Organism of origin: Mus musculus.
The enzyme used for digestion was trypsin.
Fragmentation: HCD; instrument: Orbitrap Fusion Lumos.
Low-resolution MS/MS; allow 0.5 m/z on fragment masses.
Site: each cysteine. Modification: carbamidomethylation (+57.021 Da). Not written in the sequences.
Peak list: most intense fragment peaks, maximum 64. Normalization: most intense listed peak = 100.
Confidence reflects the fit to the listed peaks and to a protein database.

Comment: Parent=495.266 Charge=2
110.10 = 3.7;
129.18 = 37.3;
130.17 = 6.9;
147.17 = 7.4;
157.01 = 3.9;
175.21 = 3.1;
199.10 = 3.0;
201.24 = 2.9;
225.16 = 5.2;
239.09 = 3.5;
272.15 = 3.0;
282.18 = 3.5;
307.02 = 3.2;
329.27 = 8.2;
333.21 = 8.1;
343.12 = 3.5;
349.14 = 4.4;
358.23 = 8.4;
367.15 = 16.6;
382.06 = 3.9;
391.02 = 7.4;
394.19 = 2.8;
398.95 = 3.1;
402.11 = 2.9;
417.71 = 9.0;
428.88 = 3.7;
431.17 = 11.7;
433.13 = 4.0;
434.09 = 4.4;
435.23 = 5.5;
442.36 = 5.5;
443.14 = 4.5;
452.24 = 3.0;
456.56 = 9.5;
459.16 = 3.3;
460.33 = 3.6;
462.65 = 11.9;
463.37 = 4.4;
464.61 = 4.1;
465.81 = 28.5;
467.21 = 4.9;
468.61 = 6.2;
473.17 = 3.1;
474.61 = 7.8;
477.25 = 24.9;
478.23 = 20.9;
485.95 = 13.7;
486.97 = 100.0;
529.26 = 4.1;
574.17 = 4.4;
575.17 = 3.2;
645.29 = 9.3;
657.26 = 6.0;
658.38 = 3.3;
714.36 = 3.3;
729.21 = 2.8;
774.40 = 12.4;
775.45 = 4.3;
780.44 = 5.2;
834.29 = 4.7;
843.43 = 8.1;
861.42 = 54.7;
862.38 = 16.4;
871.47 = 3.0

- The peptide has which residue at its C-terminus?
  That is lysine (K).

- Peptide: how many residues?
  Length: 9 residues.

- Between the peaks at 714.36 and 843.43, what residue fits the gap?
  Between the peaks lies a gap of 129.07, matching glutamate (E), for which the residue mass is 129.04.

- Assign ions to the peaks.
  y1	147.17
y3	333.21
y6	645.29
y7	774.40
y8	861.42
y8 2+	431.17
b5	529.26
b6 2+	329.27
b7	714.36
b8	843.43
y1-H2O	129.18
b2-NH3	199.10
y7 M+1	775.45
y8 M+1	862.38

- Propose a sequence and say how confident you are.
  #1 KSEALQGEK | very strong

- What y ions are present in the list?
  y1, y3, y6, y7 and y8.

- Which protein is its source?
  Terminal uridylyltransferase 4 (Tut4, B2RX14), residues 215 to 223.